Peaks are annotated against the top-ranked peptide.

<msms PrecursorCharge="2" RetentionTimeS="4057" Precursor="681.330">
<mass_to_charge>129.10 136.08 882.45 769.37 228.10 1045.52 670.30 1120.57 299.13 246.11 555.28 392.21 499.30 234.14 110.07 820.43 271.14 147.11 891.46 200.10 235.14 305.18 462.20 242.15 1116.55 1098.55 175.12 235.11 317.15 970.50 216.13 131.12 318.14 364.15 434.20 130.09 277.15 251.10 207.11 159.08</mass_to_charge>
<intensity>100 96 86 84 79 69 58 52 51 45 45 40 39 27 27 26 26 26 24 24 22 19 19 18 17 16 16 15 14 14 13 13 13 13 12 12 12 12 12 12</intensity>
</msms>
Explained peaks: 147.11 [y1], 234.14 [y2], 305.18 [y3], 392.21 [y4], 555.28 [y5], 670.30 [y6], 769.37 [y7], 882.45 [y8], 1045.52 [y9], 1116.55 [y10], 246.11 [b3], 317.15 [b4], 129.10 [y1-H2O], 130.09 [y1-NH3], 216.13 [y2-H2O], 1098.55 [y10-H2O], 228.10 [b3-H2O], 299.13 [b4-H2O], 462.20 [b5-H2O], 159.08 [int(GT)], 207.11 [int(AY-CO)], 235.11 [int(AY)], 251.10 [int(YS)], 277.15 [int(YL)], 136.08 [imm(Y)]
Possible identities: {"SGTAYLVDYSASK": 0.99}
Modified residues: none | Chemical formula: C60H92N14O22 | Bond coverage: 10 of 12 | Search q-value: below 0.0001 | Protein match: Short-chain dehydrogenase/reductase 3 (MEDL_43176, A0A8S3TJ33) | Taxon: Mytilus edulis | Precursor neutral mass: 1360.645 Da | Order not shown by the fragments: S1-T3

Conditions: The sample was taken from Mytilus edulis. The sample: material: digestive gland mitochondria; extract: phosphoprotein enrichment; treatment: hypoxia-reoxygenation (10 min anoxia, 15 min reoxygenation). Enzymatic digestion was performed using trypsin. For these measurements the instrument was Q Exactive.